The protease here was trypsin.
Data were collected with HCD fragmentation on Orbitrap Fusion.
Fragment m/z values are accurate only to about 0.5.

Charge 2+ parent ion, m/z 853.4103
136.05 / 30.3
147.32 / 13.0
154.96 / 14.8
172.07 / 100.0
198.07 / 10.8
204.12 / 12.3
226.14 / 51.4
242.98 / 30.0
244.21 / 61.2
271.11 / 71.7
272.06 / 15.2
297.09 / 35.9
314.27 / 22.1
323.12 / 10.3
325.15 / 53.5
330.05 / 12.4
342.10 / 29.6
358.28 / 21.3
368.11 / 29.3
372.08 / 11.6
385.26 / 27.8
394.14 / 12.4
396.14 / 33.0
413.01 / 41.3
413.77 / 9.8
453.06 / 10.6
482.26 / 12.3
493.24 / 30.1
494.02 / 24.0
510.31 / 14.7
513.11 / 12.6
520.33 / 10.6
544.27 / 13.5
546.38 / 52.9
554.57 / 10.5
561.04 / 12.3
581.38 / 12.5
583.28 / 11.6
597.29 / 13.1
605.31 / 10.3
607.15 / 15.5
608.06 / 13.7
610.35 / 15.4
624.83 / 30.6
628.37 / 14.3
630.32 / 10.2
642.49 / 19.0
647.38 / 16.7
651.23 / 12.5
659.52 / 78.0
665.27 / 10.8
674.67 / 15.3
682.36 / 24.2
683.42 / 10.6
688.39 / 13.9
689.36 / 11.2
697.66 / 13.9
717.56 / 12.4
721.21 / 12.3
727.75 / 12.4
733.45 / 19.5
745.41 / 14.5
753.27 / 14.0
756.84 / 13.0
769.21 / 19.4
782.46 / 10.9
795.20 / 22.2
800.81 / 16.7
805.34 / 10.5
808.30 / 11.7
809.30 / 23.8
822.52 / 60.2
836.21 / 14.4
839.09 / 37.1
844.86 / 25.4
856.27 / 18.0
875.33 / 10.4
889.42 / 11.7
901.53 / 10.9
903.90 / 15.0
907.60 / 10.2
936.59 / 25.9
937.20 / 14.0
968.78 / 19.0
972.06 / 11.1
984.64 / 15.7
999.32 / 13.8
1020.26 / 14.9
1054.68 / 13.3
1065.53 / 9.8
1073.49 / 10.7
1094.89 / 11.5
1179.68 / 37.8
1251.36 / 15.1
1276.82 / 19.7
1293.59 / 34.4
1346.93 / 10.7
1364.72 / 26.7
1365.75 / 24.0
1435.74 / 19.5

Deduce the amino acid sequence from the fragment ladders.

Taking the precursor at m/z 853.4103 with its charge of 2+, we get a neutral mass of 1704.806 Da.

y series, C-terminal end first, starting from the mass of water plus a proton (19.018):
y1 147.32: +128.30 = K/Q
y2 244.21: +96.89 = P
y3 358.28: +114.07 = N
y5 546.38: +188.10 = a gap consistent with G + M, or S + T
y6 659.52: +113.14 = L/I
y7 822.52: +163.00 = Y
y8 936.59: +114.07 = N
y10 1179.68: +243.09 = a gap consistent with D + K/Q, or E + N, or G + W, or R + S
y11 1293.59: +113.91 = N
y12 1364.72: +71.13 = A
y13 1435.74: +71.02 = A
What remains between the final y ion and the whole peptide (MH+)? 270.07 = a gap consistent with N + R

Start at 1.007 (a proton) and follow the b series from the N-terminus:
b2 172.07: +171.06 = a gap consistent with G + N
b3 271.11: +99.04 = V
b4 342.10: +70.99 = A
b5 413.01: +70.91 = A

What the steps support is [gap 171.06]VAAN[gap 243.09]NYL[gap 188.10]NP(K/Q); they leave the rest open. L stands for leucine or isoleucine, which have the same mass.

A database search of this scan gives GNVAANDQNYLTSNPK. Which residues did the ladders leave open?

171.06: GN, 171.064 by calculation
243.09: DQ, 243.086 by calculation
188.10: TS, 188.080 by calculation
Its calculated mass is 1704.807 Da, and the precursor gives 1704.806.

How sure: 99%
Explained peaks: 136.05 = immonium Y | 147.32 = y1 | 154.96 = b2-NH3 | 172.07 = b2 | 226.14 = y2-H2O | 242.98 = a3 | 244.21 = y2 | 271.11 = b3 | 314.27 = a4 | 325.15 = b4-NH3 | 342.10 = b4 | 358.28 = y3 | 385.26 = a5 | 396.14 = b5-NH3 | 413.01 = b5 | 510.31 = b6-NH3 | 546.38 = y5 | 642.49 = b7 or y6-NH3 | 647.38 = y11 2+ | 659.52 = y6 | 753.27 = b8-NH3 | 822.52 = y7 | 936.59 = y8 | 1179.68 = y10 | 1293.59 = y11 | 1364.72 = y12 | 1365.75 = y12 iso1 | 1435.74 = y13